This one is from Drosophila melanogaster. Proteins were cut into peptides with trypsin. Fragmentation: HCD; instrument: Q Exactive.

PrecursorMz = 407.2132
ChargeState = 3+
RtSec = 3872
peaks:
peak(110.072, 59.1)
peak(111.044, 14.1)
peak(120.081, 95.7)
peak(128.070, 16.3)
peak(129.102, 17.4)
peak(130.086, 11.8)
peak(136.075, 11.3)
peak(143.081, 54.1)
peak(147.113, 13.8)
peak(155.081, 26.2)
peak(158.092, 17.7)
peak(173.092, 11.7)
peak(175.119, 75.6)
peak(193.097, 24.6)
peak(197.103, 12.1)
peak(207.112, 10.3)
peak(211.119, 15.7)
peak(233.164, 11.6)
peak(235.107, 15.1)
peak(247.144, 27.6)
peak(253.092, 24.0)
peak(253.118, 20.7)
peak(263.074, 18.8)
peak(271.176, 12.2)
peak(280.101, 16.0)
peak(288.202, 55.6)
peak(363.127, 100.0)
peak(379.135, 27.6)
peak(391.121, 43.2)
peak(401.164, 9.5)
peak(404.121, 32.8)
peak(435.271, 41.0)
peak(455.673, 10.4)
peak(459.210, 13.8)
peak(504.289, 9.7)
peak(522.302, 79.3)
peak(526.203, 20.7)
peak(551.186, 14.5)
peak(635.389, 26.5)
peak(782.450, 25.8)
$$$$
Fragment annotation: 110.07: imm(H) | 120.08: imm(F) | 158.09: a2 | 175.12: y1 | 207.11: int SF-CO | 235.11: int SF | 253.09: int DH | 271.18: y2-NH3 | 288.20: y2 | 435.27: y3 | 504.29: y4-H2O | 522.30: y4 | 635.39: y5 | 782.45: y6
Plausible peptides: {"NADHFLSFLR": "99%"}
Calculated monoisotopic mass: 1218.6146 Da
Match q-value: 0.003
Observed mass: 1218.618 Da